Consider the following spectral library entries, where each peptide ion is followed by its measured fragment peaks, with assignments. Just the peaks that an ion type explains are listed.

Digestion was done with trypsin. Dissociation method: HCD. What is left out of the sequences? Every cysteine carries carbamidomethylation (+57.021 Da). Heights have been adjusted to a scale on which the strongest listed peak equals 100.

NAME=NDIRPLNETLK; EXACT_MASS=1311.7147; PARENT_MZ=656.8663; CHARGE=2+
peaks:
    147.113;68 y1
    230.078;15 b2
    260.197;27 y2
    343.163;10 b3
    361.247;11 y3
    499.266;13 b4
    542.332;100 y9^2
    647.858;10 parent-H2O^2
    648.351;15 parent-NH3^2
    814.471;14 y7
    952.485;34 b8
    1035.525;16 b9-H2O
    1053.533;40 b9
    1138.627;22 a10
    1166.616;26 b10
How sure: 0.99